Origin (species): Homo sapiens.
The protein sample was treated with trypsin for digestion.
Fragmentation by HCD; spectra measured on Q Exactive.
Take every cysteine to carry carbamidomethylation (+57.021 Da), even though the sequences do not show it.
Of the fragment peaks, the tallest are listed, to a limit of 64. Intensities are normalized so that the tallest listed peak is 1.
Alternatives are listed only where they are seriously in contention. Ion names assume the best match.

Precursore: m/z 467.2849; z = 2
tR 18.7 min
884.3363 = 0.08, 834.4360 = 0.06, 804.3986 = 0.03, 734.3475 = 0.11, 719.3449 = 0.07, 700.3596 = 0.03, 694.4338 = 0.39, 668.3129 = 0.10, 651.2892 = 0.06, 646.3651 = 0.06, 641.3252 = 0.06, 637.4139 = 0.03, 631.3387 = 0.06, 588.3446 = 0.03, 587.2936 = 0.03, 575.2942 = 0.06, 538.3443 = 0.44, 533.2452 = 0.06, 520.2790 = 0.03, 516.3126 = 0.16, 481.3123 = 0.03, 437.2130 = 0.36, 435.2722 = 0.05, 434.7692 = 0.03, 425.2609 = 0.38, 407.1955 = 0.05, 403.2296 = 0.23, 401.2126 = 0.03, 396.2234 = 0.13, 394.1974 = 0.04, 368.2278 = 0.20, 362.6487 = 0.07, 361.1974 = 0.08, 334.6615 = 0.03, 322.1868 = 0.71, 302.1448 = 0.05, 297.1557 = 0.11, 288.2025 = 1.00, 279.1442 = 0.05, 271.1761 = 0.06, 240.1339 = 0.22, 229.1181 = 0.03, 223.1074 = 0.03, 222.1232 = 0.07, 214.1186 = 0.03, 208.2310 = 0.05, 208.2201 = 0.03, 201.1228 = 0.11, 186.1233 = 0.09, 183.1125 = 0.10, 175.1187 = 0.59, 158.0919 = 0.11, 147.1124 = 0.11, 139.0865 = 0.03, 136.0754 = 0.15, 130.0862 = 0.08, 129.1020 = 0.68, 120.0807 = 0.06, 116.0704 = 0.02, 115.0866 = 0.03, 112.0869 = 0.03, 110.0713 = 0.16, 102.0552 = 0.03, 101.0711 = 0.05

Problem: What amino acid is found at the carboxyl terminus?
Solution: Arginine, written R.

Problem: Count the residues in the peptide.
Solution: A total of 8 residues.

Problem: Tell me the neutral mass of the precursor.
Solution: 932.555 Da, calculated as (m/z − 1.00728) × 2.

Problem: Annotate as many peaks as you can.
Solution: [(288.2025, "y2"), (175.1187, "y1"), (538.3443, "y4"), (694.4338, "y6"), (425.2609, "y3"), (240.1339, "b2"), (368.2278, "a4"), (110.0713, "Imm-H"), (396.2234, "b4"), (158.0919, "y1-NH3"), (297.1557, "b3"), (186.1233, "KG internal"), (222.1232, "b2-H2O"), (271.1761, "y2-NH3"), (646.3651, "b6"), (101.0711, "Imm-Q"), (279.1442, "b3-H2O"), (637.4139, "y5"), (112.0869, "Imm-R-NH3"), (223.1074, "b2-NH3")]

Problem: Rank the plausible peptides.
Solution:
- (pyro)-QKGVIHIR (0.99)

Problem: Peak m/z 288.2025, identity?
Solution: m/z 288.2025 is identified as y2, representing the last 2 residues (IR), charge 1+.